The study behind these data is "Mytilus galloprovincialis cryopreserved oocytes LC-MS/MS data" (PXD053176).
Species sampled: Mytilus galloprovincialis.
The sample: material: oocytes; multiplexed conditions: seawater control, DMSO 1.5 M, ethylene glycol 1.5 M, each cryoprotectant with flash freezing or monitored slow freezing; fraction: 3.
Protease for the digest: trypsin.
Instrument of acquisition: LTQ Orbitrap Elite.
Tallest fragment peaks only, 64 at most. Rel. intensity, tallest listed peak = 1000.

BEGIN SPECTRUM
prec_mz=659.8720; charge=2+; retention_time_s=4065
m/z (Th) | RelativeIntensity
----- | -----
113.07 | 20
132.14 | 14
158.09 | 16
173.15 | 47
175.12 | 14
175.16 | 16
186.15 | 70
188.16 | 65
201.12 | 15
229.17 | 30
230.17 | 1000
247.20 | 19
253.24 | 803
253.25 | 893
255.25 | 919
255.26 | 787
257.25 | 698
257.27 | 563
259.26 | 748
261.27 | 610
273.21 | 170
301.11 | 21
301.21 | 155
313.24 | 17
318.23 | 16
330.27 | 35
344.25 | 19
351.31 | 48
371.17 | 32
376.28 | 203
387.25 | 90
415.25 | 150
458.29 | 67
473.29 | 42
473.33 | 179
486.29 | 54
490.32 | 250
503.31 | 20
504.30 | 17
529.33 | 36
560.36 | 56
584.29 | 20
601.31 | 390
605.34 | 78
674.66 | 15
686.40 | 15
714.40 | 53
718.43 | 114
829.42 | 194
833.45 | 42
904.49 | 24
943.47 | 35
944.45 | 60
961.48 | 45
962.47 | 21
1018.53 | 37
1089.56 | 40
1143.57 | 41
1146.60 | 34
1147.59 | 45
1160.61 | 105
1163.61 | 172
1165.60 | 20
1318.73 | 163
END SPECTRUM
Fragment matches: 376.28: y1; 490.32: y2; 605.34: y3; 718.43: y4; 833.45: y5; 904.49: y6; 1018.53: y7; 301.21: b1; 415.25: b2; 486.29: b3; 601.31: b4; 714.40: b5; 829.42: b6; 943.47: b7; 473.29: y2-NH3; 584.29: b4-NH3; 273.21: a1; 387.25: a2; 458.29: a3; 686.40: a5; 1318.73: parent; 301.11: NAD internal; 230.17: whole tag
Plausible peptides:
1) [+229.1629]-ANADLDNK[+229.1629] [0.99]
PTMs: a TMT 6/10/11-plex tag on the N-terminus and a TMT 6/10/11-plex tag on K8
Molecular formula: C50[13C]8H97N13[15N]2O19
Explained intensity: 31%
Protein: Membrane magnesium transporter (MGAL_10B045912, A0A8B6G6B2)
Position in protein: 70-77
Protein's organism: Mytilus galloprovincialis
Order not fixed by the main ion series: none